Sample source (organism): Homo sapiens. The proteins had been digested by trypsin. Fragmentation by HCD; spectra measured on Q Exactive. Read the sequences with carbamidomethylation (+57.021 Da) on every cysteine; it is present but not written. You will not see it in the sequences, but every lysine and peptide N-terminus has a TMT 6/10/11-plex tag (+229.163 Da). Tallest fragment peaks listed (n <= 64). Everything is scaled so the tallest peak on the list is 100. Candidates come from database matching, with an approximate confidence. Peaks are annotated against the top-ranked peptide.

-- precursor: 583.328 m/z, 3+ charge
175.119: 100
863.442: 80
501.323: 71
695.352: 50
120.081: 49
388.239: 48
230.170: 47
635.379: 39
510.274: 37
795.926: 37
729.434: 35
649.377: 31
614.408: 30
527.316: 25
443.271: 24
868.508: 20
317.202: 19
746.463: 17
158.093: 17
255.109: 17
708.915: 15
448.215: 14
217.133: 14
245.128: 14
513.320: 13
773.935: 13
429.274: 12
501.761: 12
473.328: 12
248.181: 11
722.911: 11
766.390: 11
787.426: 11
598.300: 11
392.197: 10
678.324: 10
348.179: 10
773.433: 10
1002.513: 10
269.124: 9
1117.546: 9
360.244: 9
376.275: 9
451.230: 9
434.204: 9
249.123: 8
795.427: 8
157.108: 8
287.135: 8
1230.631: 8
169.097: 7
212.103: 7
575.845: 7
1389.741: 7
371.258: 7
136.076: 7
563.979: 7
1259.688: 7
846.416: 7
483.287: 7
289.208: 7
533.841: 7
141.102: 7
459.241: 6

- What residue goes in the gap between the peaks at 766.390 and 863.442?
  The peaks are 97.052 apart, matching proline (P) with residue mass 97.053.

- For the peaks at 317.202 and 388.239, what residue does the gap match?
  With a residue mass of 71.037, alanine (A) matches the gap of 71.037.

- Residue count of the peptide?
  It contains 13 residues.

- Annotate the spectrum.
  175.119 → y1 +R
451.230 → y3 +FE
598.300 → y4 +F
695.352 → y5 +P
348.179 → y5^2+
766.390 → y6 +A
863.442 → y7 +P
510.274 → y8^2+ +R
317.202 → b1 +S
388.239 → b2 +A
501.323 → b3 +L
614.408 → b4 +I
729.434 → b5 +D
443.271 → b6^2+ +R
527.316 → b8^2+ +PA
575.845 → b9^2+ +P
649.377 → b10^2+ +F
722.911 → b11^2+ +F
787.426 → b12^2+ +E
157.108 → y1-H2O
158.093 → y1-NH3
287.135 → y2-NH3
434.204 → y3-NH3
678.324 → y5-NH3
846.416 → y7-NH3
1002.513 → y8-NH3
501.761 → y8-NH3^2+
1117.546 → y9-NH3
1230.631 → y10-NH3
868.508 → b6-NH3
483.287 → b7-NH3^2+
289.208 → a1
360.244 → a2
473.328 → a3
141.102 → internal-PA-CO
169.097 → internal-PA
217.133 → internal-PF-CO
245.128 → internal-PF
392.197 → internal-PFF
120.081 → immonium F
230.170 → tag ion

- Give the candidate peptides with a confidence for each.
  SALIDRPAPFFER (very high, 99%)

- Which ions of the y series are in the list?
  y1, y3, y4, y5, y6, y7 and y8.

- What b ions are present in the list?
  b1, b2, b3, b4, b5, b6, b8, b9, b10, b11 and b12.

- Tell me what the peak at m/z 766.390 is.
  m/z 766.390 corresponds to y6, i.e. the last 6 residues (APFFER), charge 1+.